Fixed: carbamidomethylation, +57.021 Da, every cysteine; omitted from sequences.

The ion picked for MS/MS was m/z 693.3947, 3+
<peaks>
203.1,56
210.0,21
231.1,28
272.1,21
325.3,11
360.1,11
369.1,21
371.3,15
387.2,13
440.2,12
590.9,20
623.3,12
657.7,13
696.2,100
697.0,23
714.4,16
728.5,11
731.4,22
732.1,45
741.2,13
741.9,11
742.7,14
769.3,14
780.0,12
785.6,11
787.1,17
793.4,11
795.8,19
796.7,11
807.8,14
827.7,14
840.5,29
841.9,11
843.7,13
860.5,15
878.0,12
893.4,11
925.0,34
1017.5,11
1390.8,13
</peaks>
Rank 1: MVEEQAPLNLIVELKVPR
Probability correct: 0.99
Modified residues: none
Elemental formula: C93H160N24O27S
Theoretical neutral mass: 2077.1605 Da
Share of listed intensity explained: 49%
Backbone bonds with an ion: 9 of 17
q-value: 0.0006
Source protein: Probable adenylate kinase isoenzyme ZK673.2 (ZK673.2, Q09629)
Species: Caenorhabditis elegans
Precursor neutral mass: 2077.162 Da
Residues the ladder does not order: M1-V2, P7-L8, N9-I11, V12-K15, P17-R18
Interpreted peaks: 272.1: y2, 371.3: y3, 840.5: y7, 590.9: y10 2+, 1390.8: y12, 696.2: y12 2+, 731.4: y13 2+, 795.8: y14 2+, 860.5: y15 2+, 925.0: y16 2+, 231.1: b2, 360.1: b3, 203.1: a2

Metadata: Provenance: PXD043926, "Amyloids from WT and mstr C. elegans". Sample from Caenorhabditis elegans. Recorded for this sample: strain: N2; genotype: wild type; material: whole worms; time: young adult; extract: amyloid enrichment (water-recovered, NaCl-precipitated insoluble fraction). Protein digestion was performed with trypsin. Acquisition: HCD on Orbitrap Fusion Lumos. Low-resolution MS/MS; allow 0.5 m/z on fragment masses.